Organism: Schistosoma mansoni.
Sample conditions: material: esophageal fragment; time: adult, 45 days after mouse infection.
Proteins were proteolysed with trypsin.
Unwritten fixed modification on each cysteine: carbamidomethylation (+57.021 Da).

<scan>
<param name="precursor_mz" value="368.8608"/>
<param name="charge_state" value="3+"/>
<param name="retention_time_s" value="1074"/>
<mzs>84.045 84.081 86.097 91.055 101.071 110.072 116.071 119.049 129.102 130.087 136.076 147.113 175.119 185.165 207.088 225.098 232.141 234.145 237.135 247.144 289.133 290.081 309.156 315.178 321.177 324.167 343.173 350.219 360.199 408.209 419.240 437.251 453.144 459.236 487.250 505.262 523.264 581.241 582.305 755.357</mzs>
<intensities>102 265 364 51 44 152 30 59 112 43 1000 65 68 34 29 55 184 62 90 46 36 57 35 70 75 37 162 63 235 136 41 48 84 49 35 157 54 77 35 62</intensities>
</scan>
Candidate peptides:
* IVHSYPSSSK: 99%
Molecular formula: C49H77N13O16; Cleavages seen: 7 of 9; Taxon: Schistosoma mansoni; Precursor neutral mass: 1103.561 Da; Stretches of unproven order: I1-H3
Assigned peaks:
| m/z | ion |
|---|---|
| 84.081 | imm. K-NH3 |
| 86.097 | imm. L/I |
| 110.072 | imm. H |
| 129.102 | y(1)-H2O+ |
| 130.087 | y(1)-NH3+ |
| 136.076 | imm. Y |
| 147.113 | y(1)+ |
| 185.165 | a(2)+ |
| 207.088 | internal-HS-H2O |
| 225.098 | internal-HS |
| 234.145 | y(2)+ |
| 237.135 | internal-VH |
| 321.177 | y(3)+ |
| 324.167 | internal-VHS |
| 350.219 | b(3)+ |
| 408.209 | y(4)+ |
| 419.240 | b(4)-H2O+ |
| 437.251 | b(4)+ |
| 487.250 | y(5)-H2O+ |
| 505.262 | y(5)+ |
| 582.305 | b(5)-H2O+ |
| 755.357 | y(7)+ |